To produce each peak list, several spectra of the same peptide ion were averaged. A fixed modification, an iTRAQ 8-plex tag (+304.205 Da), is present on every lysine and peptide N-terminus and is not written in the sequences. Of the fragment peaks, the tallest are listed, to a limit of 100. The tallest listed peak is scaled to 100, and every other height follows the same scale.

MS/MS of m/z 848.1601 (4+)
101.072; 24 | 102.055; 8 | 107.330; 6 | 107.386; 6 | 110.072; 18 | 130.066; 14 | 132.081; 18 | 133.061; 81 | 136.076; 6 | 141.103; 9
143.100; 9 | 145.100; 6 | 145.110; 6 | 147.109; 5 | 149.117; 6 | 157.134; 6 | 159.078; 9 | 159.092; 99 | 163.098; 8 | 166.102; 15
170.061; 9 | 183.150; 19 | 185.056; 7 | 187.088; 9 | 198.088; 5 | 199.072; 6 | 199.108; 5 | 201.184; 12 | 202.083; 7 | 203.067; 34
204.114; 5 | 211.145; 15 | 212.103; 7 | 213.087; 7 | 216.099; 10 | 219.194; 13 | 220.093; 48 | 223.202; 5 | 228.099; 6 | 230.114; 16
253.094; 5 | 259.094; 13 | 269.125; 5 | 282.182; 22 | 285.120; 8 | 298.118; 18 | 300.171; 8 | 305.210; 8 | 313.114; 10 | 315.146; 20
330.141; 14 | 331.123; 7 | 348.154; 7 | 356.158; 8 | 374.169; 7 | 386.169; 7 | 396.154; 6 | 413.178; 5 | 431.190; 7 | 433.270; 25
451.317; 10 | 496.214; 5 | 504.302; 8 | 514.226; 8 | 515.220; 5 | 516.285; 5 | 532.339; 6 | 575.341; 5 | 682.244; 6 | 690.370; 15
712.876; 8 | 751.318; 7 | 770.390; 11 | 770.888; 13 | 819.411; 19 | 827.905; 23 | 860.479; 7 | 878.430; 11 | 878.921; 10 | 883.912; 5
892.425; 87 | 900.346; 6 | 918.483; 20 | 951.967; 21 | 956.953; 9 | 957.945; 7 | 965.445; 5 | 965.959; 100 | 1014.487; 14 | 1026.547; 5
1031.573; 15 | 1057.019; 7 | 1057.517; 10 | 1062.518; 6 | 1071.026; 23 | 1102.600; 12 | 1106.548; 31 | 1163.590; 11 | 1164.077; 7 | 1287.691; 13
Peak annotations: y1+ +N at 133.06, y2+ +S at 220.09, y3+ +Q at 348.15, y8+ at 751.32, b1+ +Q at 433.27, b2+ +A at 504.30, b3+ +A at 575.34, b4+ +D at 690.37, b5+ +E at 819.41, b6+ +V at 918.48, b7+ +L at 1031.57, b8+ +A at 1102.60, b10+ +GQ at 1287.69, b11++ +H at 712.88, b12++ +D at 770.39, b13++ +D at 827.91, b14++ +E at 892.43, b15++ +F at 965.96, b16++ +P at 1014.49, b17++ +L at 1071.03, b18++ +A at 1106.55, y2-H2O+ at 202.08, y2-NH3+ at 203.07, y3-H2O+ at 330.14, y3-NH3+ at 331.12, y4-H2O+ at 431.19, b14-NH3++ at 883.91, b15-H2O++ at 956.95, b17-NH3++ at 1062.52, internal-TG at 159.08, internal-PL-CO at 183.15, internal-QS-H2O at 198.09, internal-PL at 211.15, internal-QT-H2O at 212.10, internal-QS at 216.10, internal-QT at 230.11, internal-HD at 253.09, internal-PLA at 282.18, internal-IW at 300.17, internal-WQ at 315.15, internal-EFP-H2O at 356.16, internal-EFP at 374.17, imm(Q) at 101.07, imm(E) at 102.06, imm(H) at 110.07, imm(W) at 159.09, tag ion at 305.21, b12++ iso1 at 770.89
Top hit: QAADEVLAGQHDDEFPLAIWQTGSGTQSN (prob. 0.99)
Modifications: only the fixed ones
Monoisotopic mass: 3388.6114 Da
Bonds covered: 21 of 28
Source protein: Fumarate hydratase class II (fumC, P05042)
Position in protein: 75-103

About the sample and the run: Sample species: Escherichia coli. Tandem mass spectra were obtained by HCD.